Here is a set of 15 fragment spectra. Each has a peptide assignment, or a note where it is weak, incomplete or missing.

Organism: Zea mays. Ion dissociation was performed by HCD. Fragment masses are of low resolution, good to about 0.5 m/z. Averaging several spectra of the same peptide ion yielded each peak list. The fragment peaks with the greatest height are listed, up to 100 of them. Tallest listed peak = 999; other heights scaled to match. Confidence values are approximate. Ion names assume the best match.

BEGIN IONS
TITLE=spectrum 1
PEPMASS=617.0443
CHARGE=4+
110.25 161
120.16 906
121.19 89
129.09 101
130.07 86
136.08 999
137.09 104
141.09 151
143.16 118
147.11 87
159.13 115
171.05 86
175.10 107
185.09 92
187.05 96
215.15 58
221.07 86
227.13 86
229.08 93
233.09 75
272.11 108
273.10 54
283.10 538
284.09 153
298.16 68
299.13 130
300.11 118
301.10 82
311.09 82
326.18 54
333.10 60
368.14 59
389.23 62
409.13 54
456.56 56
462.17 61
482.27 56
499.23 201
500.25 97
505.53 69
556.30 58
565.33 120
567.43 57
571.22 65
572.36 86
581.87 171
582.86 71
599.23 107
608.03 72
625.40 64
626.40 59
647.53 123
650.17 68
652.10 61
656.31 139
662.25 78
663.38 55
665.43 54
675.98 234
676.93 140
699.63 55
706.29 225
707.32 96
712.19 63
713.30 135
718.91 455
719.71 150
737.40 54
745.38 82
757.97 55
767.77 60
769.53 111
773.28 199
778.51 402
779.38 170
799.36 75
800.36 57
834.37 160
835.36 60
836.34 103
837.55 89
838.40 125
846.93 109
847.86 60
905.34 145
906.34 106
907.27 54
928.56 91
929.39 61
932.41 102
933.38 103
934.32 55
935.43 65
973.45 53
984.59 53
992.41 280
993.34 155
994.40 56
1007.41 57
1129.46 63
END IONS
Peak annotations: y1 +R = 175.10, y3 +TL = 389.23, y6 +GME = 706.29, y7 +Q = 834.37, y8 +A = 905.34, y9 +S = 992.41, y10 +H = 1129.46, y10++ = 565.33, y12++ +VT = 665.43, y14++ +PE = 778.51, y15++ +H = 846.93, y16++ +Y = 928.56, y19+++ +GLQ[Deamidated] = 718.91, b2 +FY = 311.09, b3 +G = 368.14, b6 +LQ[Deamidated]Y = 773.28, b8 +HP = 1007.41, b12++ = 737.40, a2 = 283.10, immonium F = 120.16, immonium Y = 136.08, y6 iso1 = 707.32, y7 iso1 = 835.36, y8 iso1 = 906.34, y9 iso1 = 993.34
Peptide matches:
#1 FYGLQ[Deamidated]YHPEVTHSAQGMETLR, secure, 99%
Modifications: deamidation on Q5 | Formula: C110H161N29O34S | Cleavages seen: 14 of 20 | Residues whose order the peaks leave open: F1-Y2, L4-Q5, V10-T11, G16-E18, T19-L20

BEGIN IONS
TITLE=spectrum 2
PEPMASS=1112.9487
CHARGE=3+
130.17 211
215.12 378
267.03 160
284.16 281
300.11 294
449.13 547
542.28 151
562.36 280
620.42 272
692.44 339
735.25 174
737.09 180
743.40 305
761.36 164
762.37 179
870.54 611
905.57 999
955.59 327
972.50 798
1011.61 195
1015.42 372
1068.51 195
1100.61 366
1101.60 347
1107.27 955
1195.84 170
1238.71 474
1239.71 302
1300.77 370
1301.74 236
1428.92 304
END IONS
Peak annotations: y5 = 449.13, y6 +I = 562.36, y10 = 972.50, y11 +K = 1100.61, y13 +SL = 1300.77, y14 +Q = 1428.92, b5 = 620.42, b8 +EHE = 1015.42, b12++ = 692.44, b16++ = 905.57, y1-NH3 = 130.17, y12-H2O = 1195.84, parent-H2O+++ = 1107.27, y13 iso1 = 1301.74
Peptide matches:
#1 KPWAHEHEPVATLLEAVQSLKPTVLIGTSGK, probable, 90%
Modifications: none | Formula: C152H246N40O44 | Cleavages seen: 10 of 30 | Residues whose order the peaks leave open: K1-H5, E6-E8, P9-T12, L13-A16, S19-L20, P22-L25, G27-K31

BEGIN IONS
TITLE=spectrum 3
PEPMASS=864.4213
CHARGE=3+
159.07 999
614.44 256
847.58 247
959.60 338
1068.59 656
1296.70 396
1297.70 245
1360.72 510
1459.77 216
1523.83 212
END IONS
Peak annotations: y7 = 959.60, y12 = 1523.83, b10 = 1068.59, y11 or b12 = 1360.72, immonium W = 159.07
Peptide matches:
#1 KPQVGVSSVWYEGNTC[Carbamidomethyl]NM[Oxidation]HLLR, uncertain, 60%

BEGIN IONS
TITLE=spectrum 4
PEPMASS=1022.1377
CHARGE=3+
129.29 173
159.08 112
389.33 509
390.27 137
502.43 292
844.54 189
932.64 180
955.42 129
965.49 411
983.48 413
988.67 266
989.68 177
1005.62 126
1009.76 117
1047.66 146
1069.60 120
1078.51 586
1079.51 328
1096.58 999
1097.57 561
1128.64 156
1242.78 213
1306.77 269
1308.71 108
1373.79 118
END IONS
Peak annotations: y3 +LTR = 389.33, y4 +I = 502.43, y7 +NVE = 844.54, y9 +GS = 988.67, y12 +NM[Oxidation]G = 1306.77, b9 = 983.48, b10 +L = 1096.58, b9-H2O = 965.49, b10-H2O = 1078.51, a9 = 955.42, y3 iso1 = 390.27, y9 iso1 = 989.68, b10-H2O iso1 = 1079.51, b10 iso1 = 1097.57
Peptide matches:
#1 HDDISQEGTLPFGETMNM[Oxidation]GGSNVEILTR, favoured, 75%
#2 HDDISQEGTLPFGETM[Oxidation]NMGGSNVEILTR, outside chance, 15%

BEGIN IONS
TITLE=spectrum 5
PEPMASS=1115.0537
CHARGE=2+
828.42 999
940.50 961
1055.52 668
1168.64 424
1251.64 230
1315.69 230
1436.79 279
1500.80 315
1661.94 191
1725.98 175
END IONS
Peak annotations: y8 = 940.50, y9 +D = 1055.52, y10 +I = 1168.64, y11 +M[Oxidation] = 1315.69, y13 +GQ = 1500.80, y15 +PQ = 1725.98
Peptide matches:
#1 GLM[Oxidation]ADPQGQM[Oxidation]IDLPIQSNLR, probable, 90%
Modifications: oxidation on M3 and oxidation on M10 | Formula: C93H157N27O32S2 | Cleavages seen: 6 of 19 | Residues whose order the peaks leave open: G1-D5, P6-Q7, G8-Q9, L13-R20

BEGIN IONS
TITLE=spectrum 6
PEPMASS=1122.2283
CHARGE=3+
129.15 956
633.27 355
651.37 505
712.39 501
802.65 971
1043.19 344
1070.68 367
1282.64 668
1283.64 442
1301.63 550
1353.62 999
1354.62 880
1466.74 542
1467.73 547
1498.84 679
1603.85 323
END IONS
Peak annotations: y5 = 633.27, y11 = 1282.64, y12 +A = 1353.62, y13 +L = 1466.74, y14 +H = 1603.85, y14++ = 802.65, b7 = 712.39, b12 = 1301.63, b12++ = 651.37, b20++ = 1070.68, y1-H2O = 129.15, y11 iso1 = 1283.64, y12 iso1 = 1354.62, y13 iso1 = 1467.73
Peptide matches:
#1 FVLSAGHGC[Carbamidomethyl]MLQYALLHLAGYDSVKEEDLK, probable, 90%
Modifications: carbamidomethylation on C9 | Formula: C151H234N38O45S2 | Cleavages seen: 8 of 29 | Protein: Transketolase, chloroplastic (Q7SIC9) | Location: 72-101 | Residues whose order the peaks leave open: F1-H7, G8-Q12, Y13-L16, Y21-K25, E26-K30

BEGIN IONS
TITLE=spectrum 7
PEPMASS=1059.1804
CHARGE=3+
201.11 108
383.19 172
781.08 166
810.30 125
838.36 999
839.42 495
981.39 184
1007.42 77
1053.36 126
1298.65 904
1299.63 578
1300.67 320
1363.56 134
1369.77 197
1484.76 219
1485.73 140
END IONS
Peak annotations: y3 +HAR = 383.19, y7 = 839.42, y11 = 1299.63, y13 +DA = 1485.73, y25++ = 1369.77, b8 = 810.30, b10 +NG = 981.39, b13 +PWV = 1363.56, b15-NH3++ = 781.08, parent-H2O+++ = 1053.36, y11 iso1 = 1300.67
Peptide matches:
#1 GHENATAENGPWVITLDAPSYIPVMQ[Deamidated]HAR, favoured, 80%
#2 GHENATAEN[Deamidated]GPWVITLDAPSYIPVMQHAR, outside chance, 10%

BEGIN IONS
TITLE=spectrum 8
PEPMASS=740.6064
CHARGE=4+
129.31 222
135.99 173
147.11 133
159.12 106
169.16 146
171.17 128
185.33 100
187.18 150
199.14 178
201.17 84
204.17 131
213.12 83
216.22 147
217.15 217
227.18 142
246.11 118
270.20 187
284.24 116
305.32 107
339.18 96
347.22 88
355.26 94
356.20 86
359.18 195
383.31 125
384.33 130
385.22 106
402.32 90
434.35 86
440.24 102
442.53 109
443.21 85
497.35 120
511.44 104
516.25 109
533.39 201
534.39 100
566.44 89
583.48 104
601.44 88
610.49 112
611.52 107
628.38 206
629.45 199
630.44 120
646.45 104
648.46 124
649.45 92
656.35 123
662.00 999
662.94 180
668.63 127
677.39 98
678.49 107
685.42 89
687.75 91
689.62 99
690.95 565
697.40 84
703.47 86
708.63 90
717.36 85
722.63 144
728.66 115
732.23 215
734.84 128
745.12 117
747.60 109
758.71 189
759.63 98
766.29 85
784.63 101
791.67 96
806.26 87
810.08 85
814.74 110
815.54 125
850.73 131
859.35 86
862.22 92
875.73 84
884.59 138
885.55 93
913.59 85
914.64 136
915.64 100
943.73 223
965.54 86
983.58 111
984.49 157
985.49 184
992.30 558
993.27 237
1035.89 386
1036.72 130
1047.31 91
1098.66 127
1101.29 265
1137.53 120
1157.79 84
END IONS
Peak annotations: y1 +K = 147.11, y2 +G = 204.17, y3 +T = 305.32, y4 +E = 434.35, y6 +DV = 648.46, y7 +V = 747.60, y8 +H = 884.59, y14++ = 758.71, y16++ +AL = 850.73, y18++ +GE = 943.73, y19++ +P = 992.30, y19+++ = 662.00, y20++ +S = 1035.89, y20+++ = 690.95, y21++ +M = 1101.29, y22++ +L = 1157.79, b2 +GE = 187.18, b4 +TN = 402.32, b15++ = 791.67, b2-H2O = 169.16, b3-H2O = 270.20, b6-H2O = 628.38, a2 = 159.12, y5 or b5 = 533.39, b6 or y12++ = 646.45, y8 iso1 = 885.55
Peptide matches:
#1 GETNMLLMSPGEALHSNGVHHVDVETGK, secure, 99%
Modifications: none | Formula: C124H199N37O43S2 | Cleavages seen: 17 of 27 | Residues whose order the peaks leave open: G1-E2, T3-N4, M5-L6, G11-E12, A13-L14, S16-H20, D23-V24

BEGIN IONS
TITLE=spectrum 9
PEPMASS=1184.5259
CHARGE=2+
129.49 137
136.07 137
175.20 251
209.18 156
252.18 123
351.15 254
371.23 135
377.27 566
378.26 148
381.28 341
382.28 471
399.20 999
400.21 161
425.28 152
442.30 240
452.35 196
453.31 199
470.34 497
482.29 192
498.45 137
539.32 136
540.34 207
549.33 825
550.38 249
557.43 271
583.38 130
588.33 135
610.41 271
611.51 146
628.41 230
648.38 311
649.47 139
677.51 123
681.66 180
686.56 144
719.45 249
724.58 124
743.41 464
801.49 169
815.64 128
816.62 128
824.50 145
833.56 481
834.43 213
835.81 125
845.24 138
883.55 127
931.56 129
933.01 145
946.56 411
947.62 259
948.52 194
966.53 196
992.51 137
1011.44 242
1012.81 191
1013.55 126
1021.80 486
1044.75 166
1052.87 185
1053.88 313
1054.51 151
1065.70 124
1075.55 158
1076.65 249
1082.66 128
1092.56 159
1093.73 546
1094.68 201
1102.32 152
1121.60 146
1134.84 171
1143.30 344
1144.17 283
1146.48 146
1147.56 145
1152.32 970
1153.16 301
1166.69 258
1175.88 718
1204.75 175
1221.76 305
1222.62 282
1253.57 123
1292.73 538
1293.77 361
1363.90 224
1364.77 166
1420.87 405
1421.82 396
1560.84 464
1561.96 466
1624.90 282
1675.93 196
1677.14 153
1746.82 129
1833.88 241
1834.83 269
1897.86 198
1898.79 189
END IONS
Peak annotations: y1 +R = 175.20, y3 +MA = 377.27, y5 +GD = 549.33, y6 +V = 648.38, y7 +A = 719.45, y8 +N = 833.56, y9 +I = 946.56, y10 +F = 1093.73, y13 +AAQ[Deamidated] = 1364.77, y21++ = 1053.88, b3 +FNH = 399.20, b4 +A = 470.34, b5 +S = 557.43, b6 +A = 628.41, b7 +D = 743.41, b11 = 1075.55, b12 +A = 1146.48, y10-NH3 = 1076.65, b3-H2O = 381.28, b3-NH3 = 382.28, b4-H2O = 452.35, b4-NH3 = 453.31, b5-H2O = 539.32, b5-NH3 = 540.34, b6-H2O = 610.41, a3 = 371.23, a4 = 442.30, parent-H2O++ = 1175.88, y3 iso1 = 378.26, b3 iso1 = 400.21, y5 iso1 = 550.38, b6-H2O iso1 = 611.51, y6 iso1 = 649.47, y8 iso1 = 834.43, y9 iso1 = 947.62, y10 iso1 = 1094.68
Peptide matches:
#1 FNHASADGM[Oxidation]GAAQ[Deamidated]FINAVGDMAR, probable, 95%
Modifications: oxidation on M9 and deamidation on Q13 | Formula: C99H150N30O34S2 | Cleavages seen: 17 of 22 | Residues whose order the peaks leave open: F1-N2, G8-G10, G19-D20, M21-A22

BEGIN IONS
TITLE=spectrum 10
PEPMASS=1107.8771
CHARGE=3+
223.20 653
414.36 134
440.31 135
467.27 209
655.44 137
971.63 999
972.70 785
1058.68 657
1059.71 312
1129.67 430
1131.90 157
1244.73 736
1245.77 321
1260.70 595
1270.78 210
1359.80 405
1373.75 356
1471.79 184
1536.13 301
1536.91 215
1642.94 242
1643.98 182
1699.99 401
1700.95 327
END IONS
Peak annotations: y10 = 971.63, y11 +S = 1058.68, y12 +A = 1129.67, y13 +M = 1260.70, y14 +V = 1359.80, y17 +PSV = 1642.94, y18 +G = 1699.99, y29++ = 1471.79, y30++ +E = 1536.13, b4 = 467.27, b18+++ = 655.44, y4-H2O = 414.36, a2 = 223.20, y10 iso1 = 972.70, y11 iso1 = 1059.71, y17 iso1 = 1643.98, y18 iso1 = 1700.95
Peptide matches:
#1 HIESLNSIDN[Deamidated]FHDVGPSVVMASPGGLQSGLSR, uncertain, 50%
#2 HIESLN[Deamidated]SIDNFHDVGPSVVMASPGGLQSGLSR, uncertain, 40%

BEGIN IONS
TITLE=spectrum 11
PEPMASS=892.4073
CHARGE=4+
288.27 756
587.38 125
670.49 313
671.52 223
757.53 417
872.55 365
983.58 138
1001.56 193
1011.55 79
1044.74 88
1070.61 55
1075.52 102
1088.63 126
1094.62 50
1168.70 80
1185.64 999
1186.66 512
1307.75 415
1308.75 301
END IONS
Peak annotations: y2 +IR = 288.27, y6 = 670.49, y7 +S = 757.53, y8 +D = 872.55, y9 +E = 1001.56, y10 +S = 1088.63, y11 +P = 1185.64, b12 = 1307.75, y9-H2O = 983.58, y10-H2O = 1070.61, y11-NH3 = 1168.70, b10-NH3 = 1094.62, b20-H2O++ = 1044.74, y11 iso1 = 1186.66, b12 iso1 = 1308.75
Peptide matches:
#1 KSETLAHETNPVPDEPGSDTEM[Oxidation]PSEDSPAVDIR, probable, 90%
Modifications: oxidation on M22 | Formula: C147H232N40O61S | Cleavages seen: 8 of 32 | Residues whose order the peaks leave open: K1-V12, P13-M22, P28-D31, I32-R33

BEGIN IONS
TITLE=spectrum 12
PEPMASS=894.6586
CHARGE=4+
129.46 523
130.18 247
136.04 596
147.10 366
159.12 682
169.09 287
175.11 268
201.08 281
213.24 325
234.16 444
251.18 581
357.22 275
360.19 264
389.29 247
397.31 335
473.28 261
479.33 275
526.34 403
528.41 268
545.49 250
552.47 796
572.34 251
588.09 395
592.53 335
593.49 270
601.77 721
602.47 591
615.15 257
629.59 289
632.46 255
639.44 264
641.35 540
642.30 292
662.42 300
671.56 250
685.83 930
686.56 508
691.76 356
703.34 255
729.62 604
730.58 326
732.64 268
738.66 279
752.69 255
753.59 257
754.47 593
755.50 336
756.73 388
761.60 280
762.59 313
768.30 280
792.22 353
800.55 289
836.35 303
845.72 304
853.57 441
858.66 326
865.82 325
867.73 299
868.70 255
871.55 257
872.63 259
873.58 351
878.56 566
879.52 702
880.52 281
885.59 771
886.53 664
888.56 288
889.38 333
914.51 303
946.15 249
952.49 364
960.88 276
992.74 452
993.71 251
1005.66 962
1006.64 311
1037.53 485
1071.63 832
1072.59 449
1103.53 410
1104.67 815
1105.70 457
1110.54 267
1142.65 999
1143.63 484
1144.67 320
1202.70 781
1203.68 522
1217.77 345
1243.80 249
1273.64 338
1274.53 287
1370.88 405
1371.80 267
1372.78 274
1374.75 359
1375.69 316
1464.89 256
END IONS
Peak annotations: y1 +K = 147.10, y2 +S = 234.16, y3 +Y = 397.31, y4 +E = 526.34, y5 +D = 641.35, y6 +L = 754.47, y7 +M = 885.59, y8 +W = 1071.63, y9 +A = 1142.65, y10 +M = 1273.64, y11 +T = 1374.75, y12++ +Q[Deamidated] = 752.69, y19++ = 1103.53, b2 +IH = 251.18, b4 +DL = 479.33, b5 +I = 592.53, b10++ = 552.47, b11 +V = 1202.70, b13 +PA = 1370.88, b15++ +PD = 792.22, b16++ +M[Oxidation] = 865.82, b23++ = 1217.77, y1-NH3 = 130.18, immonium Y = 136.04, immonium W = 159.12, y5 iso1 = 642.30, y6 iso1 = 755.50, y8 iso1 = 1072.59, y9 iso1 = 1143.63, b11 iso1 = 1203.68, y10 iso1 = 1274.53, b13 iso1 = 1371.80, y11 iso1 = 1375.69
Peptide matches:
#1 IHDLIGTHTDVPAPDM[Oxidation]GTNAQ[Deamidated]TMAWMLDEYSK, uncertain, 60%
#2 IHDLIGTHTDVPAPDMGTN[Deamidated]AQTM[Oxidation]AWMLDEYSK, outside chance, 25%
#3 IHDLIGTHTDVPAPDMGTNAQ[Deamidated]TM[Oxidation]AWMLDEYSK, outside chance, 15%

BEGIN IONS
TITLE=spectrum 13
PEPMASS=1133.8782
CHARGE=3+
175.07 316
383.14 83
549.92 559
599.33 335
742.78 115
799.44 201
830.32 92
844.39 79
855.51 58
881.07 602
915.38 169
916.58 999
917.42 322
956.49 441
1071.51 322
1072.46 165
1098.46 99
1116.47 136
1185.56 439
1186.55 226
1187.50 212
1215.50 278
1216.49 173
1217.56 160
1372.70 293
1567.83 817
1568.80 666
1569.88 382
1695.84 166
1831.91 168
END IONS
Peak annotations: y1 +R = 175.07, y9 = 956.49, y10 +D = 1071.51, y11 +N[Deamidated] = 1186.55, y12 +W = 1372.70, y14 +PV = 1568.80, b7 = 799.44, b10 +DTT = 1116.47, b11 +V = 1215.50, b17++ = 881.07, b18 +A = 1831.91, b18++ = 916.58, b3-H2O = 383.14, b10-H2O or b21-H2O++ = 1098.46, y10 iso1 = 1072.46, y11 iso1 = 1187.50, b11 iso1 = 1216.49, y14 iso1 = 1569.88
Peptide matches:
#1 FRPSSSHDTTVTTTNAGAPVWN[Deamidated]DNEALTVGPR, probable, 85%
Modifications: deamidation on N22 | Formula: C145H223N43O52 | Cleavages seen: 10 of 31 | Protein: Catalase isozyme 3 (CAT3, P18123) | Location: 8-39 | Residues whose order the peaks leave open: F1-H7, D8-T10, T12-G17, P19-V20, N24-P31

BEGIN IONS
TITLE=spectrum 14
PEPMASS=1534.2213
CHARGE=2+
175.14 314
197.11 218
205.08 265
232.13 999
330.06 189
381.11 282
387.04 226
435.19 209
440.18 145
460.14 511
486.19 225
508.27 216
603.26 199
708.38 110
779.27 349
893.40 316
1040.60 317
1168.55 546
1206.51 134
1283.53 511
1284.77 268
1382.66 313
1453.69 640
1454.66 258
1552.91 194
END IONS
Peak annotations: y1 +R = 175.14, y2 +G = 232.13, y4 +LD = 460.14, y7 +GYV = 779.27, y8 +N = 893.40, y9 +F = 1040.60, y10 +Q = 1168.55, y11 +D = 1283.53, y12 +V = 1382.66, y13 +A = 1453.69, y14 +V = 1552.91, b2 +GF = 205.08, b5 +GFV = 508.27, y3-NH3 = 330.06, a4 = 381.11, y13 iso1 = 1454.66
Peptide matches:
#1 GFGFVTM[Oxidation]SSVEEVEVAVDQFNGYVLDGR, probable, 90%
Modifications: oxidation on M7 | Formula: C136H203N33O46S | Cleavages seen: 13 of 27 | Residues whose order the peaks leave open: G1-F2, G3-V5, T6-E14, G22-V24, L25-D26

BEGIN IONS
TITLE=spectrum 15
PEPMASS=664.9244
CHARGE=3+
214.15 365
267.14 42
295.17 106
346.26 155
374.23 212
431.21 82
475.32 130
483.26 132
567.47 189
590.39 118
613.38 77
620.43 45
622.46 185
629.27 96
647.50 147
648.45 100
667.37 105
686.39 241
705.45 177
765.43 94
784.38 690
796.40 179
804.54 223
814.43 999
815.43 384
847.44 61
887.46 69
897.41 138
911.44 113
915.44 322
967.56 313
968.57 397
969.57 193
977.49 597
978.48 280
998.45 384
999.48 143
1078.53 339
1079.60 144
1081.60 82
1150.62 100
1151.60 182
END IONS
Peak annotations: y6 = 814.43, y7 +Y = 977.49, y8 +T = 1078.53, b4 = 483.26, b7 +EN[Deamidated]G = 784.38, b8 +M = 915.44, b10++ +TY = 590.39, y5-H2O = 667.37, y6-H2O = 796.40, b8-H2O = 897.41, b9-H2O = 998.45, a8 = 887.46, y6 iso1 = 815.43, y7 iso1 = 978.48, b9-H2O iso1 = 999.48, y8 iso1 = 1079.60
Peptide matches:
#1 HTDEEN[Deamidated]GMTYEEYMSR, probable, 90%
Modifications: deamidation on N6 | Formula: C81H117N21O34S2 | Cleavages seen: 5 of 15 | Protein: UDP-N-acetylmuramoyl-L-alanyl-D-glutamate--2,6-diaminopimelate ligase MurE homolog, chloroplastic (MURE, K7WCC7) | Location: 435-450 | Residues whose order the peaks leave open: H1-E4, E5-G7, E11-R16